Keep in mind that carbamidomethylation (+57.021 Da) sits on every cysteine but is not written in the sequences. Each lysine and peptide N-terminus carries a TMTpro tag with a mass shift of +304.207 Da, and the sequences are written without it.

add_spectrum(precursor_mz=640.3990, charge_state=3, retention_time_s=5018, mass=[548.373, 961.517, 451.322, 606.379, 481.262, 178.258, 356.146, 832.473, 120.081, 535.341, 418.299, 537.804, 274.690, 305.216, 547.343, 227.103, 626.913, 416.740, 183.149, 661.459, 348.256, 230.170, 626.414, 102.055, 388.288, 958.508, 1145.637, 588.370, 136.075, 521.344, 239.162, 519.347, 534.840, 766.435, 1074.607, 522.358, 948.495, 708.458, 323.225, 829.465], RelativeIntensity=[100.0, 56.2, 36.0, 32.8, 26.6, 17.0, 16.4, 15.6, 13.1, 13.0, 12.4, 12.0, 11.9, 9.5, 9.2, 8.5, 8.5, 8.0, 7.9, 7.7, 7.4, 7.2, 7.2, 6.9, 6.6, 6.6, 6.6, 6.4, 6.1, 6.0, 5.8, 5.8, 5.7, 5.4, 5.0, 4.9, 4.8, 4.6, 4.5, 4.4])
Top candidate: LTSPEEIALLPK
Confidence: 0.99
Mods: only the fixed ones
Elemental formula: C76[13C]14H153N15[15N]4O25
Mass error: +6.0 ppm
Intensity explained: 62%
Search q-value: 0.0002
Protein: 5-formyltetrahydrofolate cyclo-ligase (Mthfsl, L7N466)
Measured neutral mass: 1918.175 Da
Annotation: 102.06 = immonium E; 227.10 = int(PE); 274.69 = y2++; 305.22 = whole tag; 356.15 = int(PEE); 418.30 = b1; 451.32 = y1; 519.35 = b2; 548.37 = y2; 588.37 = b3-H2O; 606.38 = b3; 661.46 = y3; 832.47 = b5; 961.52 = b6; 1074.61 = b7; 1145.64 = b8

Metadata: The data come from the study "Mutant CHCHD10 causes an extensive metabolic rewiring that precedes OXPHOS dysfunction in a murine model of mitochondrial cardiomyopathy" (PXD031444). The sample comes from Mus musculus. Experimental condition: material: heart. Digestion protease: trypsin. Instrument used: Orbitrap Fusion Lumos. Fragmentation used: HCD.